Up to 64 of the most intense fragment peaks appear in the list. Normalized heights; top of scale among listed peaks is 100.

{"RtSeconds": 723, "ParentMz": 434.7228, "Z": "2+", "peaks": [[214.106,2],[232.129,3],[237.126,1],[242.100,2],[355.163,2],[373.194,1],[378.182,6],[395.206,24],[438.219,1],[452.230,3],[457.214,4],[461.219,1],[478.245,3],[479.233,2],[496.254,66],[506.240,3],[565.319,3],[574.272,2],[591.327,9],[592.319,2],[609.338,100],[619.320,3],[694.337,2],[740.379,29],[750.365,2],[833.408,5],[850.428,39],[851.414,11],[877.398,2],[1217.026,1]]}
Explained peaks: y(3) 395.206 | y(4) 496.254 | y(5) 609.338 | y(6) 740.379 | b(3) 373.194 | y(3)-NH3 378.182 | y(4)-H2O 478.245 | y(5)-H2O 591.327 | b(2)-H2O 242.100 | b(4)-NH3 457.214
Top hit: QMLTYGR (confidence 99%)
Molecular formula: C37H61N11O11S; Calculated monoisotopic mass: 867.4273 Da; Explained intensity: 73%; Cleavages seen: 4 of 6; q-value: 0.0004; Precursor neutral mass: 867.431 Da; Stretches of unproven order: Y5-R7

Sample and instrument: The biological source of the sample is Phytophthora nicotianae. The proteins had been digested by trypsin. The measurements were made on timsTOF Pro.